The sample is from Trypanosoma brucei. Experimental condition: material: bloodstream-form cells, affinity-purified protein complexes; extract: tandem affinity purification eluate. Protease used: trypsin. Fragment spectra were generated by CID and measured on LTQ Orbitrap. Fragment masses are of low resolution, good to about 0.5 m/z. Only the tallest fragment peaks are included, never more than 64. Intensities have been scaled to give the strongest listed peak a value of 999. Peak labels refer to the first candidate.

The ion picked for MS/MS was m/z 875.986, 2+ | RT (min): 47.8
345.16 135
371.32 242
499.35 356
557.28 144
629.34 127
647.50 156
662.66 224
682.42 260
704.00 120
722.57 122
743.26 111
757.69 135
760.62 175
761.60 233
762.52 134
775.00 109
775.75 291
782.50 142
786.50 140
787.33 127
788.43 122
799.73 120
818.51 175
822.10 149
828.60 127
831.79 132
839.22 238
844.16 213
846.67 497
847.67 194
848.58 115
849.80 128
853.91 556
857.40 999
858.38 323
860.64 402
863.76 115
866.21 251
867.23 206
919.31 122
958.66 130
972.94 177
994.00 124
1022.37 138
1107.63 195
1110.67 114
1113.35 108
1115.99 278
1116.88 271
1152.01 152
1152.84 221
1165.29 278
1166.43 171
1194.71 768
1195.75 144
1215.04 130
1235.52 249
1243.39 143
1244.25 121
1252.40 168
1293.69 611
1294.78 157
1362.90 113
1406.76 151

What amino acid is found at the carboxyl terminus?
R = arginine.

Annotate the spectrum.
{"371.32": "y3 +PVR", "499.35": "y4 +K", "662.66": "y5 +Y", "775.75": "y6 +L", "846.67": "y7 +A", "1107.63": "y9 +NF", "1194.71": "y10 +S", "1293.69": "y11 +V", "647.50": "y11 2+", "1406.76": "y12 +I", "704.00": "y12 2+", "760.62": "y13 2+ +L", "345.16": "b3 +AC[Carbamidomethyl]L", "557.28": "b5 +IV", "958.66": "b9-H2O", "1362.90": "b12-H2O", "847.67": "y7 isotope", "1195.75": "y10 isotope", "1294.78": "y11 isotope"}

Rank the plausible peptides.
AC[Carbamidomethyl]LIVSNFALYKPVR (0.99)

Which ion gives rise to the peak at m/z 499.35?
At m/z 499.35 the ion is y4, which denotes the last 4 residues (KPVR), charge 1+.